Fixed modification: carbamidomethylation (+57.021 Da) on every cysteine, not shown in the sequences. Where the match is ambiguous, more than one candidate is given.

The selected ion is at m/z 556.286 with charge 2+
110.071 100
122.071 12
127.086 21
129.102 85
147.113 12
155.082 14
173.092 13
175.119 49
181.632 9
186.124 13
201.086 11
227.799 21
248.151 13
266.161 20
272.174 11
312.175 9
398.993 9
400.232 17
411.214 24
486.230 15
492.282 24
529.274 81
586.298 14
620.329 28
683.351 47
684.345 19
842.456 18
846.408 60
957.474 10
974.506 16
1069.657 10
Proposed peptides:
- HKYPEQPGR: almost certain
Modifications: none
Elemental formula: C49H74N16O14
Intensity explained: 48%
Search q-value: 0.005
Source protein: Retinoic acid receptor RXR-alpha (Rxra, P28700)
Assigned peaks:
110.071  imm(H)
846.408  y_7
175.119  y_1
683.351  y_6
411.214  b_3-H2O
127.086  internal PG-CO
266.161  b_2
974.506  y_8
586.298  y_5
155.082  internal PG
248.151  b_2-H2O
957.474  y_8-NH3

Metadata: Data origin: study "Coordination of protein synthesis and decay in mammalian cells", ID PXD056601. The origin of the sample is Mus musculus. The digesting enzyme was trypsin. Spectra from Orbitrap Exploris 480, fragmentation method HCD.